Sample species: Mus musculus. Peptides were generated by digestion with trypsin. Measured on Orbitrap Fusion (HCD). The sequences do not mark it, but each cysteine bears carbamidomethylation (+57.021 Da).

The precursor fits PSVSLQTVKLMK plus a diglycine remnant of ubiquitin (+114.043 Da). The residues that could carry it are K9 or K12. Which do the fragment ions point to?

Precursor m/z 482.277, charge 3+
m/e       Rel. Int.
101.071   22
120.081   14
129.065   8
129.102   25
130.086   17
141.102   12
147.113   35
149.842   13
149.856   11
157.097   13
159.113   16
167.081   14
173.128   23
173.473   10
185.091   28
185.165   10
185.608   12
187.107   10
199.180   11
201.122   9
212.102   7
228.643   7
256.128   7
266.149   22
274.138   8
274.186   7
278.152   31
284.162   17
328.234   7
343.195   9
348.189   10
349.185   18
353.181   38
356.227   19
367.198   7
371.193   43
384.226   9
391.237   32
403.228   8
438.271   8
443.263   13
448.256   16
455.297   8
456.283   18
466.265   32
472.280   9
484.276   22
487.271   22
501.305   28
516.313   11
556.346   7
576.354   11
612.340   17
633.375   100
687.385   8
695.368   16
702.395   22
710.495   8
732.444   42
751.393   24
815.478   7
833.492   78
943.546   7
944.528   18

y1 at 147.113, y2 at 278.152 and y3 at 391.237 can be explained by K9 but not by K12. The site of modification is K9; the peptide is PSVSLQTVK[+114.0429]LMK.

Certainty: firm
Annotation:
immonium Q 101.071
y1-H2O 129.102
y1-NH3 130.086
y1 147.113
a2 157.097
internal-SV-CO 159.113
b2-H2O 167.081
internal-SL-CO 173.128
b2 185.091
internal-SV 187.107
internal-SL 201.122
internal-SVS-H2O 256.128
b3-H2O 266.149
internal-SVS 274.138
y2 278.152
b3 284.162
internal-K[+114.0429]L-CO 328.234
a4 343.195
b4-H2O 353.181
internal-K[+114.0429]L 356.227
b4 371.193
y3 391.237
internal-TVK[+114.0429] 443.263
internal-VK[+114.0429]L 455.297
a5 456.283
b5-H2O 466.265
b5 484.276
internal-K[+114.0429]LM 487.271
internal-TVK[+114.0429]L 556.346
b6 612.340
y4 633.375
b7-H2O 695.368
y5 732.444
y6-H2O 815.478
y6 833.492
y7-H2O 943.546
y7-NH3 944.528